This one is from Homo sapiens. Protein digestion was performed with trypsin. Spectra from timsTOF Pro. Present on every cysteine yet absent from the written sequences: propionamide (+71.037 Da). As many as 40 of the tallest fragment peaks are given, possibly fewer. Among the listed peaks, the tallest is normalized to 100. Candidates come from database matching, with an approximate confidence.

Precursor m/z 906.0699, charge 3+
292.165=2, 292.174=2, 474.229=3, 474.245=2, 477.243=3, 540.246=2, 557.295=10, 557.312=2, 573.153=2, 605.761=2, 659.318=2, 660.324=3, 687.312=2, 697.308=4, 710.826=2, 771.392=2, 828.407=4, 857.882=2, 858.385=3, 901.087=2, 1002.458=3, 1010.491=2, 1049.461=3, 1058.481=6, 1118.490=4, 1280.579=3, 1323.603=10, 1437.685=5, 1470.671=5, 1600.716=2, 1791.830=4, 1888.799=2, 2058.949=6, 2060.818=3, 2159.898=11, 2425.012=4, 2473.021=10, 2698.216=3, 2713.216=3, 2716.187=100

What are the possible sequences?
YKDSAQRDDMIFEDCGDVPSEPK 0.99

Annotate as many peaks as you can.
b2: 292.17
b9++: 540.25
y5: 557.30
b10++: 605.76
y12++: 697.31
y7: 771.39
y8: 828.41
b14++: 857.88
b14++ isotope: 858.39
y9: 1002.46
b11: 1323.60
b12: 1470.67
b15: 1888.80
b17: 2060.82
b18: 2159.90
y21: 2425.01
b21: 2473.02
parent: 2716.19

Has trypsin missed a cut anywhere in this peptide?
Missed cleavage count: 2; located after K2 and R7.

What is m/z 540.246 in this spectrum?
m/z 540.246 represents b9++, namely the first 9 residues (YKDSAQRDD), charge 2+.

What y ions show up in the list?
y5, y7, y8, y9, y12 and y21.